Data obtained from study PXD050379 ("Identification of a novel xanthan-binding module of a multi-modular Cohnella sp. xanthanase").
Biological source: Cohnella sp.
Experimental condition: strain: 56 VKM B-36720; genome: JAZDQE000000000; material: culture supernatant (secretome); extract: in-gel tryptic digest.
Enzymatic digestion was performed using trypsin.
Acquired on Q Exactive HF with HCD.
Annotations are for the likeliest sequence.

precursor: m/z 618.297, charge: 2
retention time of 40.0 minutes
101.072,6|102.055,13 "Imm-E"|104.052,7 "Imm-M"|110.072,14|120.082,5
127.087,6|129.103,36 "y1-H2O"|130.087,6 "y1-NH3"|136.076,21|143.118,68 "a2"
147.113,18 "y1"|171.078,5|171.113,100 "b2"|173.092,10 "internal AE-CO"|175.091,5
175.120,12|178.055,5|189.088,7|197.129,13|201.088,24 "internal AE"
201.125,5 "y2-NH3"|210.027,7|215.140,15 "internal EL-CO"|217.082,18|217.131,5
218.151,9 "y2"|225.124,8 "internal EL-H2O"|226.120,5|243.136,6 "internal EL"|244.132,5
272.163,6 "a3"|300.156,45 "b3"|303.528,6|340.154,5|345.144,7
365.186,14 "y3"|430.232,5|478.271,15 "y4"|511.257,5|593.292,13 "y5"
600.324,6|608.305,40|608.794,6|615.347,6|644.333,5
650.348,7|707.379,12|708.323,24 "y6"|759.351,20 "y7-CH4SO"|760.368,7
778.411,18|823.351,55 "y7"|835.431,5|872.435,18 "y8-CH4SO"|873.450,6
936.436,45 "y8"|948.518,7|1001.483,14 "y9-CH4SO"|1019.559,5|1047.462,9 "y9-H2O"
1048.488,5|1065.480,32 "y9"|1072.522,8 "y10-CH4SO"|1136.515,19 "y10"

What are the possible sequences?
1. VAELDDDLM[Oxidation]AK (0.99)

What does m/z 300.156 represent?
m/z 300.156 corresponds to b3, i.e. the first 3 residues (VAE), charge 1+.

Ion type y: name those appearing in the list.
y1, y2, y3, y4, y5, y6, y7, y8, y9 and y10.

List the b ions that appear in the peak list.
b2 and b3.